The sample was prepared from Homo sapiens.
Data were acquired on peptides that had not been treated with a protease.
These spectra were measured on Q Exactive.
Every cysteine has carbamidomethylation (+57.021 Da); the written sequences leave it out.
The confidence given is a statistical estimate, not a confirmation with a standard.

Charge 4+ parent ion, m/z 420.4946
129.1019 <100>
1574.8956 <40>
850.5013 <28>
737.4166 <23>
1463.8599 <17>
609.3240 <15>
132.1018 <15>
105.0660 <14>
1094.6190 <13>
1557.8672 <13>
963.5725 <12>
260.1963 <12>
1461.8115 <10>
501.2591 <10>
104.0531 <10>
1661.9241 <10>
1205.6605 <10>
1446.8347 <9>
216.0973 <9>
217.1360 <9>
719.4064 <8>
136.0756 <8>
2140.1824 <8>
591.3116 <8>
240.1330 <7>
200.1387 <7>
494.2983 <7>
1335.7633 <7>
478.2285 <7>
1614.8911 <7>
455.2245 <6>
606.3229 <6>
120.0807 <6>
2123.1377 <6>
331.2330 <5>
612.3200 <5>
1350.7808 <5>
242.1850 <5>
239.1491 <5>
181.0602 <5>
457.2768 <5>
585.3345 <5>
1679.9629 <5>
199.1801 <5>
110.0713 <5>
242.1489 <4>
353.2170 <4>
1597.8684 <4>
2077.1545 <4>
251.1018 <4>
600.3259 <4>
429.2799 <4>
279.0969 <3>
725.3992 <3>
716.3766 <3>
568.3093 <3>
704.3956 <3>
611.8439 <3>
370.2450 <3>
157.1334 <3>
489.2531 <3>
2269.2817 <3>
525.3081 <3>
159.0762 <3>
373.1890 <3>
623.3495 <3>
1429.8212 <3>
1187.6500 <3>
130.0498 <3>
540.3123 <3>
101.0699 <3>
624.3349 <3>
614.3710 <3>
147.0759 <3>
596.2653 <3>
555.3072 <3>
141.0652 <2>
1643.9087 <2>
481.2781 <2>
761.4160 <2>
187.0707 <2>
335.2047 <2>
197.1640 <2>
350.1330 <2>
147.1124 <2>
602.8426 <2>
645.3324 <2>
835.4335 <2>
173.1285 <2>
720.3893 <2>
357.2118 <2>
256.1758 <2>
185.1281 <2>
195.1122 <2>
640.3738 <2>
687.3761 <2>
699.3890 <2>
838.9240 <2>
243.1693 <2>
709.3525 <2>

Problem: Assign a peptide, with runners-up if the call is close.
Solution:
#1 SQKLQMILKDYAKL [confident]

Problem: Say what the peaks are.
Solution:
Q immonium: 101.0699
M immonium: 104.0531
y1: 132.1018
Y immonium: 136.0756
int AK: 200.1387
b2: 216.0973
int LQ: 242.1489
y2-H2O: 242.1850
y2-NH3: 243.1693
int DY-CO: 251.1018
y2: 260.1963
int DY: 279.0969
y3: 331.2330
int DYA: 350.1330
int LKD: 357.2118
int QKL: 370.2450
int LQM: 373.1890
a4: 429.2799
b4: 457.2768
int KDYA: 478.2285
y4: 494.2983
b5-NH3: 568.3093
b5: 585.3345
y5-H2O: 591.3116
y10-H2O++: 602.8426
y5: 609.3240
y10++: 611.8439
b6: 716.3766
y6-H2O: 719.4064
y6-NH3: 720.3893
y6: 737.4166
y7: 850.5013
y9: 1094.6190
y10-NH3: 1205.6605
y11: 1335.7633
y12-NH3: 1446.8347
y12: 1463.8599
y13-NH3: 1574.8956

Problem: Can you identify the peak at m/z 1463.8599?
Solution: The annotation at m/z 1463.8599 is y12, which stands for the last 12 residues (KLQMILKDYAKL), charge 1+.